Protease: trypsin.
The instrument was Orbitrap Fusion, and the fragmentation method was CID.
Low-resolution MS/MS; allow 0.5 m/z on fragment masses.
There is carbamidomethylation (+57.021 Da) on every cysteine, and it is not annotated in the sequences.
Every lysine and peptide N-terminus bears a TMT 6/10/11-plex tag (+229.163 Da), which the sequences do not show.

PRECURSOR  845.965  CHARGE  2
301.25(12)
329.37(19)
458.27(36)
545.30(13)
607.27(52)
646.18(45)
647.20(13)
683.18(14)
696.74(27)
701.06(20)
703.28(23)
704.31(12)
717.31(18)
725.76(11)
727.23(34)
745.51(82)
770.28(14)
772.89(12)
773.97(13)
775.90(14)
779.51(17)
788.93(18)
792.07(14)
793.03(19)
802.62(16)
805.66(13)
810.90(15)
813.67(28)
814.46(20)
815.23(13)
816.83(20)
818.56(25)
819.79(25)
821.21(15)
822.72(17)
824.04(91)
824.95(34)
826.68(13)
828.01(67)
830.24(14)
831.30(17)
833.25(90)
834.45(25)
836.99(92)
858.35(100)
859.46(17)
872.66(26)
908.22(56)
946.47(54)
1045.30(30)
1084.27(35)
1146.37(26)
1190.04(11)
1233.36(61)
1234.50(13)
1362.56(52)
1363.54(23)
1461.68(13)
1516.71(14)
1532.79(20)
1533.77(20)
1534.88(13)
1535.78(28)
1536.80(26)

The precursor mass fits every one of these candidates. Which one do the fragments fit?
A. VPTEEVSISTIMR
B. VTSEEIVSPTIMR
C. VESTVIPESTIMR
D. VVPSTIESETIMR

VESTVIPESTIMR (C).

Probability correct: 0.99
Assignments:
301.25 a1
458.27 b2
545.30 b3
607.27 y5
646.18 b4
647.20 b4 13C
717.31 a5
727.23 b5-H2O
745.51 b5
833.25 y7
836.99 p-H2O(2+)
858.35 b6
859.46 b6 13C
946.47 y8
1045.30 y9
1084.27 b8
1146.37 y10
1233.36 y11
1234.50 y11 13C
1362.56 y12
1363.54 y12 13C
1516.71 b12